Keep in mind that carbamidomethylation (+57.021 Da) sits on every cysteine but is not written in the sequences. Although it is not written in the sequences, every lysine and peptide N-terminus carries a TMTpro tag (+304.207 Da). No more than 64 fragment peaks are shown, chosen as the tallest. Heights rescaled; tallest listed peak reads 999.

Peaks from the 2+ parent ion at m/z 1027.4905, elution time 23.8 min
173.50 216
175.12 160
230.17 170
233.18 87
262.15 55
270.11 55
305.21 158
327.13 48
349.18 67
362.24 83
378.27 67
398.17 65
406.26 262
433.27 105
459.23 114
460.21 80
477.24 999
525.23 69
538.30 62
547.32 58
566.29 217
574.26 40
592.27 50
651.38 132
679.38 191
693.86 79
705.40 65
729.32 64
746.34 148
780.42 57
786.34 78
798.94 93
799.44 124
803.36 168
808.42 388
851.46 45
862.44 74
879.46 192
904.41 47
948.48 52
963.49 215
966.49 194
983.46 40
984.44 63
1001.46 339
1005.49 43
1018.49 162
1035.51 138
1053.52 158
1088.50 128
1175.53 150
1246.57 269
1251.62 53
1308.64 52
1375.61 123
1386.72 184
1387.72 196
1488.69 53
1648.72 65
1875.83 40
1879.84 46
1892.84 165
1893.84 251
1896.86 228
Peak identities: 175.12: y1 +R, 262.15: y2 +S, 349.18: y3 +S, 477.24: y4 +Q, 592.27: y5 +D, 746.34: y7 +PG, 803.36: y8 +G, 904.41: y9 +T, 1001.46: y10 +P, 1088.50: y11 +S, 1175.53: y12 +S, 1246.57: y13 +A, 1375.61: y14 +E, 1488.69: y15 +L, 1648.72: y16 +C, 406.26: b1 +T, 566.29: b2 +C, 679.38: b3 +L, 808.42: b4 +E, 879.46: b5 +A, 966.49: b6 +S, 1053.52: b7 +S, 1251.62: b9 +PT, 1308.64: b10 +G, 459.23: y4-H2O, 460.21: y4-NH3, 574.26: y5-H2O, 729.32: y7-NH3, 786.34: y8-NH3, 983.46: y10-H2O, 984.44: y10-NH3, 948.48: b6-H2O, 1035.51: b7-H2O, 378.27: a1, 538.30: a2, 651.38: a3, 780.42: a4, 851.46: a5, 1018.49: parent-H2O²⁺, 270.11: int(PGD), 327.13: int(GPGD), 398.17: int(PGDQ), 525.23: int(PTGPGD), 305.21: intact tag
Peptide: TCLEASSPTGPGDQSSR (0.99)
PTMs: only the fixed ones; Elemental formula: C76[13C]7H137N23[15N]2O33S; Calculated monoisotopic mass: 2052.9707 Da; Explained intensity: 71%; Cleavages seen: 15 of 16; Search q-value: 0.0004; Protein match: APC membrane recruitment protein 2 (Amer2, A0A0G2JWK6); Position in protein: 273-289; Protein's organism: Rattus norvegicus; Precursor neutral mass: 2052.966 Da

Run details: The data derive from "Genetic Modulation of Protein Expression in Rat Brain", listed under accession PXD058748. Sample species: Rattus norvegicus. The sample: material: whole brain. Digest: trypsin. MS2 spectra: HCD, acquired on Orbitrap Fusion.